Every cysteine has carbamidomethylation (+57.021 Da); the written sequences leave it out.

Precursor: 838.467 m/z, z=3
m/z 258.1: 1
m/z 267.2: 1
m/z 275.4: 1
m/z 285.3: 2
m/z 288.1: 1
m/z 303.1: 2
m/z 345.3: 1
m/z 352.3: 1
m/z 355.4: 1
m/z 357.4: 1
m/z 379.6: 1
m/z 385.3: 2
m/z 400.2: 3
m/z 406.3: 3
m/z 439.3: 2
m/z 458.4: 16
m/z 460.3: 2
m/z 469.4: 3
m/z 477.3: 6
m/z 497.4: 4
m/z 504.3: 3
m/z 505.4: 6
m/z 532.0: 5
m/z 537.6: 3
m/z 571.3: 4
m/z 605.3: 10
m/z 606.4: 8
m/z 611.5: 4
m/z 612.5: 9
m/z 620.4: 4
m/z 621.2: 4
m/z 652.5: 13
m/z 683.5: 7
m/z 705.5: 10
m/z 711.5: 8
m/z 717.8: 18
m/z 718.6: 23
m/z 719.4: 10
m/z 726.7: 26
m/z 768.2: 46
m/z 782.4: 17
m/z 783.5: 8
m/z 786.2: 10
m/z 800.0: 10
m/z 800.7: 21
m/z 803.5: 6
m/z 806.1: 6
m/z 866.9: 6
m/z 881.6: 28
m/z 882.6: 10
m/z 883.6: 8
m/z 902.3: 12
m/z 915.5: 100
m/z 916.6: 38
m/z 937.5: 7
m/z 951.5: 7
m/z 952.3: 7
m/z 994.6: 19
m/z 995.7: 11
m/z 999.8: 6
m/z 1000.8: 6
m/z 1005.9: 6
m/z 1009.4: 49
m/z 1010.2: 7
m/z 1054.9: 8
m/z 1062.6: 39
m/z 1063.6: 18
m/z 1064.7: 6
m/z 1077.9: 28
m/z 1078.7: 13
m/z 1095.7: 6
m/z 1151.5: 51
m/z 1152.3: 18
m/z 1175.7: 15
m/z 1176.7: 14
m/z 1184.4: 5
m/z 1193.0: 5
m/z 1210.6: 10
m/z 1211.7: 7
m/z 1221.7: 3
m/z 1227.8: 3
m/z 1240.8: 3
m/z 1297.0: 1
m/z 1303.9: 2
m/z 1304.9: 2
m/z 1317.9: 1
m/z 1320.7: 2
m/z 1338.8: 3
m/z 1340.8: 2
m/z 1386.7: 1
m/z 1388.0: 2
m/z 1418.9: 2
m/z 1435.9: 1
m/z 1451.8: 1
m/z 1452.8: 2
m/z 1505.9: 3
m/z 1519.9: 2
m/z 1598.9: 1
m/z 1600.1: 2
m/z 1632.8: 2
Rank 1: VIFHDVAVLTDKLFPIVEAMQK [99%]
Modified residues: none | Molecular formula: C118H189N27O31S | Matched intensity: 71% | Bonds covered: 18 of 21 | From protein: Xyloside xylosyltransferase 1 (XXYLT1, Q8NBI6) | Protein's organism: Homo sapiens | Measured neutral mass: 2512.379 Da | Order taken from the database: V1-I2, P15-I16, M20-Q21
Assigned peaks: y3 at 406.3 | y8++ at 458.4 | y4-NH3 at 460.3 | a4 at 469.4 | y4 at 477.3 | b4 at 497.4 | y9++ at 532.0 | y5 at 606.4 | b5 at 612.5 | y11++ at 652.5 | a6 at 683.5 | y6 at 705.5 | b6 at 711.5 | b13-H2O++ at 717.8 | b13++ at 726.7 | y20+++ at 768.2 | b7 at 782.4 | b7 13C at 783.5 | b14++ at 800.0 | b8 at 881.6 | b8 13C at 882.6 | y16++ at 902.3 | y8 at 915.5 | y8 13C at 916.6 | b9 at 994.6 | b9 13C at 995.7 | y18++ at 1009.4 | y9 at 1062.6 | y9 13C at 1063.6 | y19++ at 1077.9 | b10 at 1095.7 | y20++ at 1151.5 | y10 at 1175.7 | y10 13C at 1176.7 | b21++ at 1184.4 | b11 at 1210.6 | b11 13C at 1211.7 | y11 at 1303.9 | y11 13C at 1304.9 | b12 at 1338.8 | y12 at 1418.9 | y13 at 1519.9 | b14 at 1598.9

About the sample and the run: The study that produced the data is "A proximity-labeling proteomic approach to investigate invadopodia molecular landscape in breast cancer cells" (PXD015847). The sample comes from Homo sapiens. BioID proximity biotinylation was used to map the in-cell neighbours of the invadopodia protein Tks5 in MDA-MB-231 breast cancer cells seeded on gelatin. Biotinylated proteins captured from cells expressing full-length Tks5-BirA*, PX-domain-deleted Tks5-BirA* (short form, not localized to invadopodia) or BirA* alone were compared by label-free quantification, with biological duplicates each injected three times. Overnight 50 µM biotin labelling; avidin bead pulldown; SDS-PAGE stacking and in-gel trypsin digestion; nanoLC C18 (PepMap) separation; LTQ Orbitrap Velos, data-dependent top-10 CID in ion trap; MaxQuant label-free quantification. The sample: strain: MDA-MB-231; material: cells; extract: avidin pulldown of biotinylated proteins. Digested with trypsin. The instrument used was LTQ Orbitrap Velos. Fragment m/z values are accurate only to about 0.5.